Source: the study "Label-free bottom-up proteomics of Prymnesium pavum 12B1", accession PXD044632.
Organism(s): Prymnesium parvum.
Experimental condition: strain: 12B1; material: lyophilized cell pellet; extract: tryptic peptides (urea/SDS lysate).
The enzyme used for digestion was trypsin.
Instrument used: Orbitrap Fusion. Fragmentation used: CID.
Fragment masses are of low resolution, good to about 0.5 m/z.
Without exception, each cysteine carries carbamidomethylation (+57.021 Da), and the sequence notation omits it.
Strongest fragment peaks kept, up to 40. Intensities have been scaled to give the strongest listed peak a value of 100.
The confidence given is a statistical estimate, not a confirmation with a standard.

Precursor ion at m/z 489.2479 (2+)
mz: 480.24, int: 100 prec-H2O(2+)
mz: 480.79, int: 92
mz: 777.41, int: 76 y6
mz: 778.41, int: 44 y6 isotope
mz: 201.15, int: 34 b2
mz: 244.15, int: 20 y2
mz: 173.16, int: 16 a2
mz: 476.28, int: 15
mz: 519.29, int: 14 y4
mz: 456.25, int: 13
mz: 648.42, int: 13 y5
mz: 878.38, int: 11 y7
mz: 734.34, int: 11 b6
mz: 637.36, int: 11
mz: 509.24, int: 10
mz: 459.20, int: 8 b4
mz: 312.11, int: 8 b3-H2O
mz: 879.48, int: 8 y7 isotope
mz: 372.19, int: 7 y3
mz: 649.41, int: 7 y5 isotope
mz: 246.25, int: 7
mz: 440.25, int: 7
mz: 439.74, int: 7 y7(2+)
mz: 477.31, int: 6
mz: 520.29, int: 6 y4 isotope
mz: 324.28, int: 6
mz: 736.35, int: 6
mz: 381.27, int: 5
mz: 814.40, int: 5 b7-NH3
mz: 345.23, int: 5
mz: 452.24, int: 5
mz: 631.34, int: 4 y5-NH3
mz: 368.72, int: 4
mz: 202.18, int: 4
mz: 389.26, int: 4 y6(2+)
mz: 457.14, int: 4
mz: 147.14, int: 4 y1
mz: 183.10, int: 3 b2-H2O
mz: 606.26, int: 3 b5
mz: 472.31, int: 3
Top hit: VTEEFQPK [confident, 99%]
Error: -5.4 ppm
Share of listed intensity explained: 67%
Backbone bonds with an ion: 7 of 7
Organism: Prymnesium parvum
Measured neutral mass: 976.481 Da
Order not shown by the fragments: none